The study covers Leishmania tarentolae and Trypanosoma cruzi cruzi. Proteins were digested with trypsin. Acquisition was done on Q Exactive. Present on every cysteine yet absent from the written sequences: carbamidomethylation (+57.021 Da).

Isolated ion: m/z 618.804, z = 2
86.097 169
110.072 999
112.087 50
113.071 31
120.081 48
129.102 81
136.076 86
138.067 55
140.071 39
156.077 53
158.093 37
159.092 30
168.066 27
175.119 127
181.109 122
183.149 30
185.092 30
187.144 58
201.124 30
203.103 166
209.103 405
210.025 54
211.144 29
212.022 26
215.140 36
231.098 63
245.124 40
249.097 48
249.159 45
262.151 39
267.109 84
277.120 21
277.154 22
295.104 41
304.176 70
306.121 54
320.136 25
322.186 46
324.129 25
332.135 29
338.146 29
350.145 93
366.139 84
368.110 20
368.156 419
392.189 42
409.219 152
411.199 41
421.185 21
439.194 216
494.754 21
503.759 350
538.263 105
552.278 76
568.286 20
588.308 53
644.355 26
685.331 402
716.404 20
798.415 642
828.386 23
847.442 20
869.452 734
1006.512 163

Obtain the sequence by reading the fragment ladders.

With m/z 618.804 and charge 2+, the precursor has a neutral mass of 1235.593 Da.

The y series is read from the C-terminus and starts from water plus a proton (19.018):
y1 175.119: +156.101 = R
y2 262.151: +87.032 = S
y3 409.219: +147.068 = F
y4 538.263: +129.044 = E
y5 685.331: +147.068 = F
y6 798.415: +113.084 = L/I
y7 869.452: +71.037 = A
y8 1006.512: +137.060 = H
Last y ion to whole peptide (MH+): 230.09 = a gap that could be E + T

In the b series, reading runs from the N-terminus and begins at a proton (1.007):
b2 231.098: +230.091 = a gap that could be E + T, or M + V
b3 368.156: +137.058 = H
b4 439.194: +71.038 = A
b5 552.278: +113.084 = L/I
b7 828.386: +276.108 = a gap that could be E + F
From: last b ion; to: whole peptide (MH+ - H2O); difference: 390.20 = a stretch of undetermined residues

Combined: {230.091}HALFEFSR. These steps give only the mass of each gap. L = Leu or Ile.

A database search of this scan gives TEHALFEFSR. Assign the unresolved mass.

TE weighs 230.090, for the gap of 230.091.
The whole peptide comes to 1235.593 Da, against 1235.593 measured.

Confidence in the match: 99%
Annotated peaks: 86.10 [L/I immonium] | 110.07 [H immonium] | 112.09 [R-NH3 immonium] | 120.08 [F immonium] | 158.09 [y1-NH3] | 175.12 [y1] | 181.11 [int. HA-CO] | 203.10 [a2] | 209.10 [int. HA] | 231.10 [b2] | 245.12 [y2-NH3] | 249.10 [int. EH-H2O] | 262.15 [y2] | 267.11 [int. EH] | 277.12 [int. FE] | 320.14 [int. EHA-H2O] | 322.19 [int. HAL] | 338.15 [int. EHA] | 350.15 [b3-H2O] | 368.16 [b3] | 392.19 [y3-NH3] | 409.22 [y3] | 411.20 [a4] | 421.19 [b4-H2O] | 439.19 [b4] | 494.75 [y8-H2O 2+] | 503.76 [y8 2+] | 538.26 [y4] | 552.28 [b5] | 568.29 [y9 2+] | 685.33 [y5] | 798.42 [y6] | 828.39 [b7] | 869.45 [y7] | 1006.51 [y8]